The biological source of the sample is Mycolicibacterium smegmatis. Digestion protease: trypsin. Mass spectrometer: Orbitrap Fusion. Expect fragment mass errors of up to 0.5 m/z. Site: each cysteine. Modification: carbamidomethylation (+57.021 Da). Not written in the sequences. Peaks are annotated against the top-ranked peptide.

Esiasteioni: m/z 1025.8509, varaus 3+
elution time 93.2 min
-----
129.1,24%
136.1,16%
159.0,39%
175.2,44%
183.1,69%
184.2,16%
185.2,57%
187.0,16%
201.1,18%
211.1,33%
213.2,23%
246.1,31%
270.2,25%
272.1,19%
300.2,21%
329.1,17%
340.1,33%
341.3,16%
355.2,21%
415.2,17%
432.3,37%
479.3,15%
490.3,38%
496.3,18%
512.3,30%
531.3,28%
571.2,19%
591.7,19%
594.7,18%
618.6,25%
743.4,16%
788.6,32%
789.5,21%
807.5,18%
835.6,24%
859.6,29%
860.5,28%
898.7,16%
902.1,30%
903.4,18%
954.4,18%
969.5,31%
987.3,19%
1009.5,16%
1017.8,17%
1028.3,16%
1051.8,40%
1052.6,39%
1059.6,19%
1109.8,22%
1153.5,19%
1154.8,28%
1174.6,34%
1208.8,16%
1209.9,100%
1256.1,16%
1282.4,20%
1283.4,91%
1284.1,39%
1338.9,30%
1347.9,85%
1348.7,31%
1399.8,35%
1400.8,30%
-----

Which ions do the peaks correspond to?
mz,ion
175.2,y(1)
270.2,b(3)
355.2,a(4)
490.3,y(4)
512.3,b(5)
788.6,y(7)
789.5,y(7)+i
859.6,y(8)
898.7,y(25)(3+)
902.1,y(17)(2+)
987.3,y(19)(2+)
1051.8,y(20)(2+)
1059.6,y(10)

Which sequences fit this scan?
GDPIEFAEDEGIRANTTAESLAGLKPAFR (0.99)

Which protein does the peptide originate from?
Probable acetyl-CoA acetyltransferase (MSMEG_4920, A0R1Y7), residues 205 to 233.

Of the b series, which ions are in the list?
b3 and b5.